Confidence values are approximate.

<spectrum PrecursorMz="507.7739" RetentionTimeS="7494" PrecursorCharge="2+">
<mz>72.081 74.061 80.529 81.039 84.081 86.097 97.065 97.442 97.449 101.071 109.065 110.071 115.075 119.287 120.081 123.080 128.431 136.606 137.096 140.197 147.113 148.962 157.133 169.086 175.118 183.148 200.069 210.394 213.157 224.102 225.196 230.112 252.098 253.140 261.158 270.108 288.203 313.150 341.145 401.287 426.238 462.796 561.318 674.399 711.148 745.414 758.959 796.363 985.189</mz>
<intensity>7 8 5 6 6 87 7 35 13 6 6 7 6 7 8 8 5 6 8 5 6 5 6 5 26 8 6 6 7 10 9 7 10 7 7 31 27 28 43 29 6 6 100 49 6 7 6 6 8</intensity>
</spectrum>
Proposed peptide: [Gln->pyro-Glu]-QSAALC[Carbamidomethyl]LLR
Est. probability: 99%
Mods: cyclisation to pyroglutamate on the N-terminus and carbamidomethylation on C6
Chemical formula: C43H75N13O13S
Monoisotopic mass: 1013.5328 Da
Mass error: +0.4 ppm
Cleavages seen: 6 of 8
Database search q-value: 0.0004
Precursor neutral mass: 1013.533 Da
Peak annotations: 86.097: L/I immonium | 101.071: Q immonium | 175.118: y1 | 230.112: internal SAA | 252.098: b3-H2O | 270.108: b3 | 288.203: y2 | 313.150: a4 | 341.145: b4 | 401.287: y3 | 561.318: y4 | 674.399: y5

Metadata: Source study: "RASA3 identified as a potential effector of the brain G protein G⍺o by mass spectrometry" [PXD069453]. The sample material stems from Mus musculus. The digest was prepared with trypsin. These are HCD spectra acquired on Q Exactive Plus.